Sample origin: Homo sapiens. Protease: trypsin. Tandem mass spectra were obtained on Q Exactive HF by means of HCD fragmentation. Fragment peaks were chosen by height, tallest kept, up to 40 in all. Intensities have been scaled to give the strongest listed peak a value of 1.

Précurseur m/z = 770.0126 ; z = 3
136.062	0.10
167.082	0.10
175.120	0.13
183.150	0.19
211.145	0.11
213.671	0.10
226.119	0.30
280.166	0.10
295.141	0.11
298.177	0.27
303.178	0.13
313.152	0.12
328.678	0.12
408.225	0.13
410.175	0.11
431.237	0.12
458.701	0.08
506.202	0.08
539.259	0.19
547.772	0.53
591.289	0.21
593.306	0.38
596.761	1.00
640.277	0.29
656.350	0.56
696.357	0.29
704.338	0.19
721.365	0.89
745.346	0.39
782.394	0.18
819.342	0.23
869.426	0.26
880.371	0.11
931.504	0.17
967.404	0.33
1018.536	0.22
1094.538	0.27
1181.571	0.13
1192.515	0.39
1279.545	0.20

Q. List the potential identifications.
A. LS(+79.97)PQGQQPLSPQSGS(+79.97)PQQQR
Chance of being right: 0.99

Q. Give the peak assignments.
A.
175.12: y1
183.15: int(PL-CO)
211.15: int(PL)
226.12: int(PQ)
280.17: b3-H3PO4
295.14: int(SPQ-H2O)
298.18: int(PLS)
303.18: y2
313.15: int(SPQ)
328.68: y5(2+)
408.23: b4-H3PO4
431.24: y3
506.20: b4
539.26: int(PQGQQ)
547.77: y10-H3PO4(2+)
591.29: y11-H3PO4(2+)
593.31: b6-H3PO4
596.76: y10(2+)
640.28: y11(2+)
656.35: y5
696.36: y13-H3PO4(2+)
721.37: b7-H3PO4
745.35: y13(2+)
782.39: y7-H3PO4
819.34: b7
869.43: y8-H3PO4
880.37: y7
931.50: b9-H3PO4
967.40: y8
1018.54: b10-H3PO4
1094.54: y10-H3PO4
1181.57: y11-H3PO4
1192.52: y10
1279.55: y11

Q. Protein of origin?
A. Synapsin-3 (SYN3, O14994), residues 461 to 480.